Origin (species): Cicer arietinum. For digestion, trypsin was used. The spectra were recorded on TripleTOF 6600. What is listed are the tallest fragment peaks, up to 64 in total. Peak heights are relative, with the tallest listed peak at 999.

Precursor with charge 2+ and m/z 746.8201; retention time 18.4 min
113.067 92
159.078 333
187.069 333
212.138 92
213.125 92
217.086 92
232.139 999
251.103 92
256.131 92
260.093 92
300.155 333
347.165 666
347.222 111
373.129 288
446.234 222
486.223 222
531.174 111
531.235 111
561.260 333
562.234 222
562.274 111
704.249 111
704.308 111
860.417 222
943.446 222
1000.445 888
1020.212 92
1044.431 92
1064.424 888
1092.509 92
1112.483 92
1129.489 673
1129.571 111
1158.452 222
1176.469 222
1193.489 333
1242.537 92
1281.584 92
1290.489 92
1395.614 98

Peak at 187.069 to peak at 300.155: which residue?
A gap of 113.086 fits leucine or isoleucine (L/I), residue mass 113.084.

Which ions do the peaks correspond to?
mz,ion
232.139,y2 +GR
347.165,y3 +D
446.234,y4 +V
561.260,y5 +D
1064.424,y10
1193.489,y11 +E
187.069,b2 +DA
300.155,b3 +I
486.223,b5 +EG
1000.445,y10-CH4SO
1129.489,y11-CH4SO
1176.469,y11-NH3
159.078,a2

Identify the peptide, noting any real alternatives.
DAIEGM(ox)NGQDVDGR
Reliability: 99%